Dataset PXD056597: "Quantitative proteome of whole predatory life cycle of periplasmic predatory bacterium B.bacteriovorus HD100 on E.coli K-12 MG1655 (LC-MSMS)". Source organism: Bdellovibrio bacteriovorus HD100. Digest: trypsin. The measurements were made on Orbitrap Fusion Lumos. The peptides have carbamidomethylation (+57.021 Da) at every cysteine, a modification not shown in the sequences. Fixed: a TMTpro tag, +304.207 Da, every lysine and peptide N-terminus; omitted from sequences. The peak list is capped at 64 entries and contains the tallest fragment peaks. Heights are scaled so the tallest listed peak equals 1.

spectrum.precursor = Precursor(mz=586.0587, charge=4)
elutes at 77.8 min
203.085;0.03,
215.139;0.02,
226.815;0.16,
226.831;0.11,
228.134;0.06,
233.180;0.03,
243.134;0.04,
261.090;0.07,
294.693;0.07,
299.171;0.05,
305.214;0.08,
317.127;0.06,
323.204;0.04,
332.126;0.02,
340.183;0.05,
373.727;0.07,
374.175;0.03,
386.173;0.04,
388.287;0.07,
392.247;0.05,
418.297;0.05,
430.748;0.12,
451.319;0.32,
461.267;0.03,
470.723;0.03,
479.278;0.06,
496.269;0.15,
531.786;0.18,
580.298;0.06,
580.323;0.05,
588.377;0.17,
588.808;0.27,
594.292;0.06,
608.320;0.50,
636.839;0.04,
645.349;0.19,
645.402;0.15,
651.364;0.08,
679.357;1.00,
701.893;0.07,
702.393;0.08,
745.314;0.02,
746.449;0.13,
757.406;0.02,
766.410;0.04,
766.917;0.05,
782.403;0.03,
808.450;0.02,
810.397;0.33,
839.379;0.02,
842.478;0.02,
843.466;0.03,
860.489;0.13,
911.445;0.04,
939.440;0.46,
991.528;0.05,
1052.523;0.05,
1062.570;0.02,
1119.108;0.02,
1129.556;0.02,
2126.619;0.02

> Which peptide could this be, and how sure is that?
1. SSEAMELLNAMNTGHK	0.99

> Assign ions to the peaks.
m/z 451.319: y1
m/z 588.377: y2
m/z 294.693: y2++
m/z 645.402: y3
m/z 323.204: y3++
m/z 746.449: y4
m/z 373.727: y4++
m/z 860.489: y5
m/z 430.748: y5++
m/z 991.528: y6
m/z 496.269: y6++
m/z 1062.570: y7
m/z 531.786: y7++
m/z 588.808: y8++
m/z 645.349: y9++
m/z 701.893: y10++
m/z 766.410: y11++
m/z 392.247: b1
m/z 479.278: b2
m/z 608.320: b3
m/z 679.357: b4
m/z 810.397: b5
m/z 939.440: b6
m/z 1052.523: b7
m/z 842.478: y5-H2O
m/z 843.466: y5-NH3
m/z 580.298: y8-NH3++
m/z 636.839: y9-NH3++
m/z 757.406: y11-H2O++
m/z 461.267: b2-H2O
m/z 580.323: a3
m/z 651.364: a4
m/z 782.403: a5
m/z 911.445: a6
m/z 203.085: internal-AM
m/z 215.139: internal-EL-CO
m/z 228.134: internal-LN
m/z 243.134: internal-EL
m/z 261.090: internal-ME
m/z 299.171: internal-LNA
m/z 317.127: internal-NAM
m/z 332.126: internal-EAM
m/z 374.175: internal-MEL
m/z 305.214: whole tag
m/z 702.393: y10++ M+1
m/z 766.917: y11++ M+1

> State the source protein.
Pilus assembly protein (B9G79_14540, A0A1Z3NB73), residues 228 to 243.